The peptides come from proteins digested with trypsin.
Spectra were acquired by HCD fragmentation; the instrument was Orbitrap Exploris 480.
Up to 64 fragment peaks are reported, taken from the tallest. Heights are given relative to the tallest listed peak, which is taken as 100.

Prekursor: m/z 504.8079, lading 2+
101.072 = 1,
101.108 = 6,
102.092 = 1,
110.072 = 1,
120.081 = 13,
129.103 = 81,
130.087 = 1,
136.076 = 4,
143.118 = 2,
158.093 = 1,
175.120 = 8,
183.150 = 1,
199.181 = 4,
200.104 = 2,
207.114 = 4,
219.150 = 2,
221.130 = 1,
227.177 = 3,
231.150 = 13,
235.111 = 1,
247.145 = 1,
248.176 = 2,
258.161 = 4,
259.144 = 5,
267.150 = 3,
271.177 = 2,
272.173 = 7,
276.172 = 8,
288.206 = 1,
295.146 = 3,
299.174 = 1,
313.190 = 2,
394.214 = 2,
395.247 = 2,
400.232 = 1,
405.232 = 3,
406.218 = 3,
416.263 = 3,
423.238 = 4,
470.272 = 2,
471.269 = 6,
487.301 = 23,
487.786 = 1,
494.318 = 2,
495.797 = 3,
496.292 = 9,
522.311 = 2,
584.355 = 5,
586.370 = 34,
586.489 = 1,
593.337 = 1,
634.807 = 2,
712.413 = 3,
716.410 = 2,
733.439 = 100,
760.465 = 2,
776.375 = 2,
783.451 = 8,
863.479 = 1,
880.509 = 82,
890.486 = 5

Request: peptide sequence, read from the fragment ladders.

The precursor ion at m/z 504.8079 carries charge 2+, so its neutral mass is 1007.601 Da.

From a start of water plus a proton (19.018), the y ions read from the C-terminal end:
y1 175.120: +156.102 = R
y2 288.206: +113.086 = L/I
y3 416.263: +128.057 = Q
y4 487.301: +71.038 = A
y5 586.370: +99.069 = V
y6 733.439: +147.069 = F
y7 880.509: +147.070 = F
From the final y ion to the full peptide (MH+): 128.10 = K

b series, N-terminal end first, starting from the mass of a proton (1.007):
b2 276.172: +275.165 = a gap consistent with F + K
b3 423.238: +147.066 = F
b4 522.311: +99.073 = V

The peptide comes out as KFFVAQLR, calculated mass 1007.592 Da. Note that the steps do not separate L from I.

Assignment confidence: 99%
Explained peaks: 175.120: y1+, 288.206: y2+, 416.263: y3+, 487.301: y4+, 586.370: y5+, 733.439: y6+, 880.509: y7+, 276.172: b2+, 423.238: b3+, 522.311: b4+, 158.093: y1-NH3+, 271.177: y2-NH3+, 470.272: y4-NH3+, 716.410: y6-NH3+, 863.479: y7-NH3+, 258.161: b2-H2O+, 259.144: b2-NH3+, 405.232: b3-H2O+, 406.218: b3-NH3+, 101.108: a1+, 248.176: a2+, 395.247: a3+, 494.318: a4+, 495.797: precursor-H2O++, 496.292: precursor-NH3++, 200.104: internal AQ, 219.150: internal FV-CO, 247.145: internal FV, 267.150: internal FF-CO, 295.146: internal FF, 299.174: internal VAQ, 313.190: internal AQL, 394.214: internal FFV, 101.072: imm Q, 120.081: imm F